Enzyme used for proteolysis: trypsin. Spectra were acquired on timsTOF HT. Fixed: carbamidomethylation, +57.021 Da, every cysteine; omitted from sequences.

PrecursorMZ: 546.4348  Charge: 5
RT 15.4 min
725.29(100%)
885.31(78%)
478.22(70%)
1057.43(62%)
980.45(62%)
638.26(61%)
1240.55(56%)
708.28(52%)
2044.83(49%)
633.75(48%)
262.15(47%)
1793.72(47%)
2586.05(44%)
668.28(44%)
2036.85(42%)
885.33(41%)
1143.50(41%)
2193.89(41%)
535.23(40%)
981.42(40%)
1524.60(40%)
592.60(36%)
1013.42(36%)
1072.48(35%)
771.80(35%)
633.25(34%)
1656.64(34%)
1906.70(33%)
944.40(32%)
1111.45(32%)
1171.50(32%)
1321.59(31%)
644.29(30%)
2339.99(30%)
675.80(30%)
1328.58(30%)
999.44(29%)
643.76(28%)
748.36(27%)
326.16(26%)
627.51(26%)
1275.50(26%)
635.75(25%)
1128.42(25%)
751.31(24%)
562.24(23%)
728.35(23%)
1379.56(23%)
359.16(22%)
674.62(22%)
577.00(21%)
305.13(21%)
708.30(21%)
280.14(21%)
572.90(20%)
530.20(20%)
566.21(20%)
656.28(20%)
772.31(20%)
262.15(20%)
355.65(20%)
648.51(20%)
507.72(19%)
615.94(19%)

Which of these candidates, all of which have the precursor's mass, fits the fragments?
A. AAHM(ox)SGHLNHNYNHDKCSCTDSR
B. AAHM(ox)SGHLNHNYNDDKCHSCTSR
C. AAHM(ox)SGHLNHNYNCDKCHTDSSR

Answer: A

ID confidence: confident, 99%
Annotation:
ion	m/z
y2	262.15
y4	478.22
y5	638.26
y6	725.29
y7	885.31
y8	1013.42
y10++	633.25
y11	1379.56
y12++	771.80
y13	1656.64
y14	1793.72
y21	2586.05
b3	280.14
b7	708.28
b10	1072.48
y12-H2O	1524.60
b7-CH4SO	644.29
YNHD internal	530.20